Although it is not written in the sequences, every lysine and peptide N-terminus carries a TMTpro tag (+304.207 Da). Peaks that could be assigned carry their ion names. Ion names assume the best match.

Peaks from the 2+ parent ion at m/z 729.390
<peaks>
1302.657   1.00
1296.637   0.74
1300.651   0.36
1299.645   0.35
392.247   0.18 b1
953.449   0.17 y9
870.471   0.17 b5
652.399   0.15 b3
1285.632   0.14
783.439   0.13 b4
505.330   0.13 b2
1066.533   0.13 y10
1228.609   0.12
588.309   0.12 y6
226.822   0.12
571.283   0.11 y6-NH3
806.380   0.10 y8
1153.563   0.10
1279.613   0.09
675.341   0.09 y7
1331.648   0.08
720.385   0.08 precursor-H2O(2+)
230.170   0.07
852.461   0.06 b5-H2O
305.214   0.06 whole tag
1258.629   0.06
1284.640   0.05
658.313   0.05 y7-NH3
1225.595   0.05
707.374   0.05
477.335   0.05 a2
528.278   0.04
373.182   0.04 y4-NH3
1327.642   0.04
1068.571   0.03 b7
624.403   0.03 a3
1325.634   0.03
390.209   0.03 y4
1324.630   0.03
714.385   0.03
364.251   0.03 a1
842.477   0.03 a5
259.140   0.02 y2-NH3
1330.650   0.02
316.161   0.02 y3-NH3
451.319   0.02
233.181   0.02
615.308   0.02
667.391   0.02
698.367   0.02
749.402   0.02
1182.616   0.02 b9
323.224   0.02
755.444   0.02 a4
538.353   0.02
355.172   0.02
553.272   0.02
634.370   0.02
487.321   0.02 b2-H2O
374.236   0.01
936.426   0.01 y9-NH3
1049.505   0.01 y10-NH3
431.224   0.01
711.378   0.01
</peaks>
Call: SIFMSPTGGTR - very strong
PTMs: only the fixed ones; Elemental formula: C57[13C]7H105N15[15N]2O19S; Share of listed intensity explained: 35%; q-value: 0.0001; From protein: Putative serine/threonine protein phosphatase (Bd2641, Q6MJX5); Position in protein: 478-488; Protein's organism: Bdellovibrio bacteriovorus; Order not fixed by the main ion series: P6-T7, T10-R11

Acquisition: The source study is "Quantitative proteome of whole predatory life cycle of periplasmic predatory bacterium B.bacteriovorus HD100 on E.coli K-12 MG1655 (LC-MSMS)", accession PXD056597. The sample derives from Bdellovibrio bacteriovorus HD100. Recorded for this sample: strain: HD100 and K-12 MG1655; material: cell pellet; genotype: wild type; medium: Ca/HEPES buffer. Enzymatic digestion was performed using trypsin. Data acquired on Orbitrap Fusion Lumos.